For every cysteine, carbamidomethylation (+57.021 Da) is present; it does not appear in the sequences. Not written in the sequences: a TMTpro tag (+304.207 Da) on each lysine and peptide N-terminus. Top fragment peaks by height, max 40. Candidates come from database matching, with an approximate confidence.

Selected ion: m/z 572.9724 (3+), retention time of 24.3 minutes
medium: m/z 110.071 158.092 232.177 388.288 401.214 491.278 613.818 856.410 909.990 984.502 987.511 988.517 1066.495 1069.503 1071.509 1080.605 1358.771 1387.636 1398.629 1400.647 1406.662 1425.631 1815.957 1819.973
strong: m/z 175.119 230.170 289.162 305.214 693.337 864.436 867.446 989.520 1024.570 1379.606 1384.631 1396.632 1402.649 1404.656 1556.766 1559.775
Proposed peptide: ADSDSSQKDR
Probability correct: 0.90
Mods: only the fixed ones
Monoisotopic mass: 1715.8935 Da
Bonds covered: 3 of 9
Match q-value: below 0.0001
Protein: Rho guanine nucleotide exchange factor 2 (Arhgef2, Q60875)
Position in protein: 716-725
Protein's organism: Mus musculus
Stretches of unproven order: A1-D2, S3-D4, S5-D9
Assignments:
158.092: y1-NH3
175.119: y1
305.214: cleaved tag
491.278: b2
613.818: y8++
693.337: b4
1024.570: y6

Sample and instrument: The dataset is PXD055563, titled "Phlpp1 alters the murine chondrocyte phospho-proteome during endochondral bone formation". The sample material stems from Mus musculus. Recorded for this sample: material: chondrocytes; extract: total protein (unenriched); fraction: 06. Proteins were cut into peptides with trypsin. The data come from Orbitrap Fusion Lumos.